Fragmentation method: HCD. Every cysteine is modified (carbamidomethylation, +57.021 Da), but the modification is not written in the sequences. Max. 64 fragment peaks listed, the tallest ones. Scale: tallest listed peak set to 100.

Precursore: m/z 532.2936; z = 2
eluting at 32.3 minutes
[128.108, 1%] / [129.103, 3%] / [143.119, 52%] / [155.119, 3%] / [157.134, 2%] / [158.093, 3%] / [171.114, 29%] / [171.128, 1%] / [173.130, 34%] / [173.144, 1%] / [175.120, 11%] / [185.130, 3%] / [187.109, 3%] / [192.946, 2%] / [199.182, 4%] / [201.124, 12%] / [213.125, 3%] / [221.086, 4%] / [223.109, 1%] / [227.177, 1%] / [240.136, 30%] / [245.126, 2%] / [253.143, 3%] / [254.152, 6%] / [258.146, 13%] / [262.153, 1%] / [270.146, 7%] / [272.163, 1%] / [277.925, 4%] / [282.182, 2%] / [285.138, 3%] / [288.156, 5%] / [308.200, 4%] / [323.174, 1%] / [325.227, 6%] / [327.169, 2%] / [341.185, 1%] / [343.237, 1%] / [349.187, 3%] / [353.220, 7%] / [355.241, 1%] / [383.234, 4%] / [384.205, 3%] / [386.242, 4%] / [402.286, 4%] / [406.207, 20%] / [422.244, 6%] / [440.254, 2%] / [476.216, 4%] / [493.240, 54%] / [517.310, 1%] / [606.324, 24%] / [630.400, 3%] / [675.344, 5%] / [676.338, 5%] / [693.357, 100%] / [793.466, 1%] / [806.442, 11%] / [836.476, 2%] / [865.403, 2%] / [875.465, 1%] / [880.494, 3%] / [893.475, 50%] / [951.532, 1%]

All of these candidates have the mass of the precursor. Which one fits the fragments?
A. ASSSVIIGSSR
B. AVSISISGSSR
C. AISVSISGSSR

Answer: B

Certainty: 0.99
What each peak is:
a2: 143.119
y1-17: 158.093
b2: 171.114
SI-28 internal: 173.130
y1: 175.120
VS internal: 187.109
SI internal: 201.124
b3-18: 240.136
y2-17: 245.126
b3: 258.146
y2: 262.153
SIS-18 internal: 270.146
SIS internal: 288.156
y3: 349.187
b4-18: 353.220
y4: 406.207
b5-18: 440.254
y5-17: 476.216
y5: 493.240
y6: 606.324
y7-18: 675.344
y7: 693.357
y8: 806.442
y9-18: 875.465
y9: 893.475